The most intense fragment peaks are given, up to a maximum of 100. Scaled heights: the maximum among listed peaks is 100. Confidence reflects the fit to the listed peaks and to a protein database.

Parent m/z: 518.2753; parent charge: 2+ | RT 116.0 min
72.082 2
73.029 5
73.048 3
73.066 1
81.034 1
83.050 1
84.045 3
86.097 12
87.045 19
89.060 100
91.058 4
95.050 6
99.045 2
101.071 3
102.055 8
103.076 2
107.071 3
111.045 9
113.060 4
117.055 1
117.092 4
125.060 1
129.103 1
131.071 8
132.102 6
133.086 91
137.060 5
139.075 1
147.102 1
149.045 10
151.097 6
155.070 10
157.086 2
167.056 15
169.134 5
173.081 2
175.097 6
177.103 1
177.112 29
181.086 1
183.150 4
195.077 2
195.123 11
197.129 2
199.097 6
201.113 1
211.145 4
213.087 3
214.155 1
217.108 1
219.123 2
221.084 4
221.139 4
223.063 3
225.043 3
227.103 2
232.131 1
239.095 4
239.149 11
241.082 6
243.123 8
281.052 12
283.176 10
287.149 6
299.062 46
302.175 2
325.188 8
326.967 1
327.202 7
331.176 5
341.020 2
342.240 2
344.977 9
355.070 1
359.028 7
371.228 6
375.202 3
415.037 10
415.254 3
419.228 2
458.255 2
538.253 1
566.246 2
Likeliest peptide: [Gln->pyro-Glu]-QEEPVQPLL
Estimated confidence: 45%
Neutral mass: 1034.536 Da
Fragment matches:
y1 +L	132.10
y3 +PL	342.24
b2 +[Gln->pyro-Glu]-QE	241.08
b5 +EPV	566.25
a1	84.05
a2	213.09
a5	538.25
V immonium	72.08
L/I immonium	86.10
Q immonium	101.07
E immonium	102.06

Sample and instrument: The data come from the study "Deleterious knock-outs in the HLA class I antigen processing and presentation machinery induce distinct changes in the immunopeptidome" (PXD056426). The biological material was derived from Homo sapiens. Experimental condition: strain: HAP1; material: cultured cells; extract: HLA class I immunopeptides (W6/32 immunoprecipitation). No protease step here; the peptides were measured undigested. Instrument: Q Exactive HF; fragmentation: HCD.